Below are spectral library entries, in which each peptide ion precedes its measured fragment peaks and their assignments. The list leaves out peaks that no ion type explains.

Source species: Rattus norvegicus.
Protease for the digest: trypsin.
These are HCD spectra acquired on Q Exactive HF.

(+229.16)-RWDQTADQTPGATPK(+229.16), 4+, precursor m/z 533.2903
473.330, int 100.0 [y2] | 551.778, int 59.4 [b7^2] | 376.276, int 40.6 [y1]
615.807, int 40.5 [b8^2] | 230.171, int 30.2 [tag ion] | 237.168, int 29.0 [y2^2]
666.332, int 24.8 [b9^2] | 657.326, int 16.0 [b9-H2O^2] | 155.082, int 15.9 [internal PG]
226.119, int 15.8 [internal PGA] | 743.370, int 11.9 [b11^2] | 344.193, int 9.4 [b3^2]
574.378, int 9.2 [y3] | 391.242, int 8.2 [y6-H2O^2] | 702.436, int 7.1 [y5]
327.168, int 6.9 [internal QTP] | 494.264, int 6.4 [b6^2] | 687.380, int 6.2 [b3]
Match confidence: high

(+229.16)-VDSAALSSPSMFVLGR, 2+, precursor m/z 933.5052
230.171, int 100.0 [tag ion] | 444.265, int 62.5 [b2] | 673.376, int 36.0 [b5]
1422.740, int 34.9 [b12] | 786.465, int 34.7 [b6] | 120.081, int 33.1 [F immonium]
175.119, int 30.4 [y1] | 1080.548, int 30.3 [y10] | 924.498, int 29.8 [precursor-H2O^2]
329.239, int 29.3 [b1] | 602.339, int 22.9 [b4] | 906.490, int 22.2 [y8]
873.490, int 19.2 [b7] | 1537.781, int 18.5 [y15] | 1264.667, int 16.2 [y12]
1193.641, int 16.2 [y11]
Match confidence: high

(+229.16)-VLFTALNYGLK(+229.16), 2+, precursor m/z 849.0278
376.276, int 100.0 [y1] | 230.171, int 96.1 [tag ion] | 329.239, int 52.7 [b1]
442.323, int 43.5 [b2] | 546.382, int 26.7 [y3] | 301.244, int 26.0 [a1]
589.391, int 23.5 [b3] | 489.361, int 20.9 [y2] | 1368.812, int 19.5 [y10]
823.490, int 17.6 [y5] | 1255.714, int 17.2 [y9] | 761.482, int 17.1 [b5]
874.570, int 17.1 [b6] | 709.448, int 16.5 [y4] | 1108.666, int 16.1 [y8]
690.441, int 16.1 [b4] | 936.583, int 15.8 [y6] | 840.518, int 15.7 [precursor-NH3^2]
120.081, int 14.0 [F immonium] | 1007.602, int 13.9 [y7]
Match confidence: high